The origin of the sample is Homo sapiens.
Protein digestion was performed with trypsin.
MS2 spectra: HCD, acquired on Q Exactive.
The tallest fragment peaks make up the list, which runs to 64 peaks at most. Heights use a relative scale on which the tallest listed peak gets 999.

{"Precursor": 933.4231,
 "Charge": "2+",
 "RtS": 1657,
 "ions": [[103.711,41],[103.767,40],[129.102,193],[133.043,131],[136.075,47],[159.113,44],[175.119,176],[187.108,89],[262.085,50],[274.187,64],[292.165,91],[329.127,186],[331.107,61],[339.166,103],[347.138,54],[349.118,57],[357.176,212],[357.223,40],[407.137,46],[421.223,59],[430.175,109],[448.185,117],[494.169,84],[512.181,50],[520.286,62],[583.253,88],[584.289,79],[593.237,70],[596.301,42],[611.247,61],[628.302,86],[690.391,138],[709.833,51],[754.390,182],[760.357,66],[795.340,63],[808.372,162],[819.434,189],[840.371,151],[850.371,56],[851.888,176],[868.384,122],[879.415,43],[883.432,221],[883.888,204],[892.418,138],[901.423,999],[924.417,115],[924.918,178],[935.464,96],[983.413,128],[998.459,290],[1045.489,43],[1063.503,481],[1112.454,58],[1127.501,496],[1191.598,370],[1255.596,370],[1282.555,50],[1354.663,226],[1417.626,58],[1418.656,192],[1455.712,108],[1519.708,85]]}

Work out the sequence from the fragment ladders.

The neutral mass is 1864.832 Da for the 2+ precursor at m/z 933.4231.

From a start of water plus a proton (19.018), the y ions read from the C-terminal end:
y1 175.119: +156.101 = R
y2 274.187: +99.068 = V
y3 421.223: +147.036 = M(+15.99)
y4 584.289: +163.066 = Y
y6 754.390: +170.101 = perhaps A + V, or G + L/I (order unknown)
y7 883.432: +129.042 = E
y8 998.459: +115.027 = D
y9 1127.501: +129.042 = E
y10 1255.596: +128.095 = K
y11 1418.656: +163.060 = Y
y12 1519.708: +101.052 = T
Delta mass, final y ion to intact peptide (MH+): 346.13 = a gap that this step does not resolve

In the b series, reading runs from the N-terminus and begins at a proton (1.007):
b2 187.108: +186.101 = perhaps S + V (order unknown)
b3 347.138: +160.030 = C(+57.02)
b4 448.185: +101.047 = T
b5 611.247: +163.062 = Y
b7 868.384: +257.137 = perhaps E + K, or R + T (order unknown)
b8 983.413: +115.029 = D
b9 1112.454: +129.041 = E
b11 1282.555: +170.101 = perhaps A + V, or G + L/I (order unknown)

Combined: [186.101]C[+57.0215]TYKEDE[170.101]YM[+15.9949]VR. These steps give only the mass of each gap.

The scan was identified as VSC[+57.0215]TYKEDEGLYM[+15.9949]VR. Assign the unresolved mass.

186.101 = VS (calculated 186.100)
170.101 = GL (calculated 170.106)
Its calculated mass is 1864.834 Da, and the precursor gives 1864.832.

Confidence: 0.99
Annotated peaks:
immonium C(cam) 133.043
immonium Y 136.075
a2 159.113
y1 175.119
b2 187.108
int. C[+57.0215]T 262.085
y2 274.187
int. YK 292.165
b3-H2O 329.127
int. SC[+57.0215]T-H2O 331.107
b3 347.138
int. SC[+57.0215]T 349.118
y3-CH4SO 357.223
y3 421.223
b4-H2O 430.175
b4 448.185
int. SC[+57.0215]TY 512.181
y4-CH4SO 520.286
a5 583.253
y4 584.289
b5-H2O 593.237
y10-CH4SO 2+ 596.301
b5 611.247
y10 2+ 628.302
y6-CH4SO 690.391
y11 2+ 709.833
y6 754.390
y12 2+ 760.357
y13-CH4SO 2+ 808.372
y7-CH4SO 819.434
y13 2+ 840.371
b7-H2O 850.371
y14-CH4SO 2+ 851.888
b7 868.384
y7 883.432
y14 2+ 883.888
prec-CH4SO 2+ 901.423
prec-H2O 2+ 924.417
prec-H2O 2+ isotope 924.918
b8 983.413
y8 998.459
y9-CH4SO 1063.503
b9 1112.454
y9 1127.501
y10-CH4SO 1191.598
y10 1255.596
b11 1282.555
y11-CH4SO 1354.663
y11 1418.656
y12-CH4SO 1455.712
y12 1519.708